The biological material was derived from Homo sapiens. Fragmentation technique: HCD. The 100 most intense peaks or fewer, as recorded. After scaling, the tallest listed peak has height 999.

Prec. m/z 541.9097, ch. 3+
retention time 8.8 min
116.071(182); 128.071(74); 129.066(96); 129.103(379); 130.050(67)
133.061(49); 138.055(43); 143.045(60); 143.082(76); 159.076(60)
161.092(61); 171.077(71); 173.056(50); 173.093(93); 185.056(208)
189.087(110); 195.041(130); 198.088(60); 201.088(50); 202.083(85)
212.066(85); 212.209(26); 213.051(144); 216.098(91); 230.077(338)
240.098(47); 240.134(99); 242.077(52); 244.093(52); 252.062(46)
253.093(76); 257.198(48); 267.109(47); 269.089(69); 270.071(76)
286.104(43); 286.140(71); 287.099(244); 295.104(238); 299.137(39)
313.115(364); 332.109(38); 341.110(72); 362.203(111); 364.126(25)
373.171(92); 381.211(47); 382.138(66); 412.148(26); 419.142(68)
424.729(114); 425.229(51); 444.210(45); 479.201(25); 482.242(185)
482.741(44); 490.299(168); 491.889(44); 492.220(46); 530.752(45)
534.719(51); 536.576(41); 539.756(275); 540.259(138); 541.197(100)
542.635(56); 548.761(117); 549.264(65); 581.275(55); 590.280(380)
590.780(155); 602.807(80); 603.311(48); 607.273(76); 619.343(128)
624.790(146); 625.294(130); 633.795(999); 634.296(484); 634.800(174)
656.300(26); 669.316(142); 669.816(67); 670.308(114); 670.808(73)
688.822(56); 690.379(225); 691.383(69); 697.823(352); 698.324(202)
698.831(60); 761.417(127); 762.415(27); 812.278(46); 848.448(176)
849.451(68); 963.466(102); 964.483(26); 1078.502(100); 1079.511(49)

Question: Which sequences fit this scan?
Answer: DNGASTDDSAAEKKGGT
Posterior probability: 99%

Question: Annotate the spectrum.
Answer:
- 129.066: GA internal
- 143.082: AA internal
- 159.076: y2-H2O
- 161.092: ST-CO internal
- 171.077: ST-H2O internal
- 173.093: y4-NH3^2+
- 189.087: ST internal
- 201.088: AE internal
- 202.083: a2
- 212.066: b2-H2O
- 213.051: b2-NH3
- 216.098: y3-H2O
- 230.077: b2
- 257.198: KK internal
- 269.089: b3-H2O
- 270.071: b3-NH3
- 287.099: b3
- 332.109: TDD internal
- 341.110: b4-NH3
- 362.203: y4
- 381.211: y8^2+
- 419.142: STDD internal
- 424.729: y9^2+
- 425.229: y9^2+ M+1
- 482.242: y10^2+
- 482.741: y10^2+ M+1
- 490.299: y5
- 530.752: y11-H2O^2+
- 539.756: y11^2+
- 540.259: y11^2+ M+1
- 581.275: y12-H2O^2+
- 590.280: y12^2+
- 590.780: y12^2+ M+1
- 619.343: y6
- 624.790: y13-H2O^2+
- 625.294: y13-H2O^2+ M+1
- 633.795: y13^2+
- 634.296: y13^2+ M+1
- 634.800: y13^2+ M+2
- 669.316: y14^2+
- 669.816: y14^2+ M+1
- 688.822: y15-H2O^2+
- 690.379: y7
- 691.383: y7 M+1
- 697.823: y15^2+
- 698.324: y15^2+ M+1
- 698.831: y15^2+ M+2
- 761.417: y8
- 762.415: y8 M+1
- 848.448: y9
- 849.451: y9 M+1
- 963.466: y10
- 1078.502: y11
- 1079.511: y11 M+1

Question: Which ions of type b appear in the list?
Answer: b2 and b3.